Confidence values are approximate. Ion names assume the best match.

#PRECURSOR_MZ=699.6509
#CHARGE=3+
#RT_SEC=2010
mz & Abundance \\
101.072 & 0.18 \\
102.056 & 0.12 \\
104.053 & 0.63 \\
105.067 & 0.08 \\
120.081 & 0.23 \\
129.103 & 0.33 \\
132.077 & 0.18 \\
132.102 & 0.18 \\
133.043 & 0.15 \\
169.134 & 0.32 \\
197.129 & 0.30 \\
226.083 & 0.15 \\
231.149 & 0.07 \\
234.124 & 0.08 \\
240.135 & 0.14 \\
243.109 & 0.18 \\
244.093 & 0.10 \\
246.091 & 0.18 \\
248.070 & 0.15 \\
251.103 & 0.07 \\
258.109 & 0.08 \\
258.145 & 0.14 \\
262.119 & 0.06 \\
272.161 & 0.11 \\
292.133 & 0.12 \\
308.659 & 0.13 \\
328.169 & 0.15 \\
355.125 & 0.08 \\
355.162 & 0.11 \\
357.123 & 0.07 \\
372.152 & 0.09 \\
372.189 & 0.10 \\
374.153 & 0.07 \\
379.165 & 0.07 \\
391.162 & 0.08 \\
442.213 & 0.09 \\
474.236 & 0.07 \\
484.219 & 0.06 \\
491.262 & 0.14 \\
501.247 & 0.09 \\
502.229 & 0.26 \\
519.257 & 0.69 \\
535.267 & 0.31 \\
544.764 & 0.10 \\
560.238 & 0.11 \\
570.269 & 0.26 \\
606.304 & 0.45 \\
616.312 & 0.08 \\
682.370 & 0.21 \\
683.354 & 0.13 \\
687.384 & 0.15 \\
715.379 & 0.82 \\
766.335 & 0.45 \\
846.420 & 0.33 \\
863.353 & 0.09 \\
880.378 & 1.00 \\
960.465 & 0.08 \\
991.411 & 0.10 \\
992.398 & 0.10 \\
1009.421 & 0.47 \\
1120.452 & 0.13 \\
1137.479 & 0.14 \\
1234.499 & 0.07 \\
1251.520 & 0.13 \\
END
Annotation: 132.10 -> y1 +L, 292.13 -> y2 +C(+57.02), 379.17 -> y3 +S, 535.27 -> y4 +R, 606.30 -> y5 +A, 766.34 -> y6 +C(+57.02), 880.38 -> y7 +N, 1009.42 -> y8 +E, 1137.48 -> y9 +Q, 1251.52 -> y10 +N, 258.15 -> b2 +KE, 372.19 -> b3 +N, 519.26 -> b4 +F, 616.31 -> b5 +P, 308.66 -> b5^2, 715.38 -> b6 +V, 846.42 -> b7 +M, 960.47 -> b8 +N, 544.76 -> b9^2 +Q, 863.35 -> y7-17, 991.41 -> y8-18, 992.40 -> y8-17, 1120.45 -> y9-17, 560.24 -> y9-18^2, 1234.50 -> y10-17, 240.14 -> b2-18, 355.16 -> b3-17, 501.25 -> b4-18, 502.23 -> b4-17, 491.26 -> a4, 687.38 -> a6, 169.13 -> internal PV-28, 197.13 -> internal PV, 226.08 -> internal EN-18, 234.12 -> internal NF-28, 243.11 -> internal NQ, 244.09 -> internal EN, 246.09 -> internal MN, 248.07 -> internal SC(+57.02), 258.11 -> internal QE, 262.12 -> internal NF, 328.17 -> internal PVM, 372.15 -> internal NQE, 374.15 -> internal MNQ, 391.16 -> internal ENF, 442.21 -> internal PVMN, 570.27 -> internal PVMNQ, 101.07 -> imm Q, 102.06 -> imm E, 104.05 -> imm M, 120.08 -> imm F, 133.04 -> imm C(cam)
ID: KENFPVMNQENC(+57.02)ARSC(+57.02)L (0.99)
Modifications: carbamidomethylation on C12 and carbamidomethylation on C16
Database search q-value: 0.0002
Measured neutral mass: 2095.931 Da

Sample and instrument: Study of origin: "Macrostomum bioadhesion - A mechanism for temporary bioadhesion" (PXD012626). The sample was prepared from Macrostomum lignano. Sample conditions: strain: DV1; material: tail tissue; extract: deglycosylated. Peptides were produced with Lys-N as the protease. Mass spectrometer Q Exactive, fragmentation HCD.